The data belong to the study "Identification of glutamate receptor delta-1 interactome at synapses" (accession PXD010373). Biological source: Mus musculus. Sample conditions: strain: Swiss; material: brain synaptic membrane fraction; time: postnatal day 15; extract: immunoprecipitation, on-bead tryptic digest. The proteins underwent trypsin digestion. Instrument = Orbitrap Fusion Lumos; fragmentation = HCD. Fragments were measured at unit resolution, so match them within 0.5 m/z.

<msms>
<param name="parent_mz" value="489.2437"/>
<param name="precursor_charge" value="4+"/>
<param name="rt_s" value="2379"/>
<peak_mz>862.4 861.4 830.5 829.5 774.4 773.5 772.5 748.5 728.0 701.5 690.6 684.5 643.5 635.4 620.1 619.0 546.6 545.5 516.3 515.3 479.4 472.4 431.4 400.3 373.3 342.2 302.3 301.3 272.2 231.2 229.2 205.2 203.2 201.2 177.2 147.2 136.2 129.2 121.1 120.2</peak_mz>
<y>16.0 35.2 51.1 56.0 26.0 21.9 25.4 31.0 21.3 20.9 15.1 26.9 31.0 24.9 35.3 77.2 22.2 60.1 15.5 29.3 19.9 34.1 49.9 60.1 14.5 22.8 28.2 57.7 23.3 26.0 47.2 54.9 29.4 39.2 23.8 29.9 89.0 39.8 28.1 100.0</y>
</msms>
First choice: NNLSASMFDLSMKDKPR
Reliability: 99%
Elemental formula: C82H136N24O27S2
Calculated mass: 1952.9448 Da
Precursor mass error: +0.4 ppm
Explained intensity: 46%
From protein: Rab11 family-interacting protein 5 (Rab11fip5, Q8R361)
Residues: 171-187
Observed mass: 1952.946 Da
Marked peaks:
120.2,F immonium
201.2,a(2)
229.2,b(2)
272.2,y(2)
342.2,b(3)
400.3,y(3)
431.4,y(7) 2+
515.3,y(4)
545.5,y(9) 2+
619.0,y(10) 2+
643.5,y(5)
684.5,y(11) 2+
728.0,y(12) 2+
774.4,y(6)
861.4,y(7)
862.4,y(7) 13C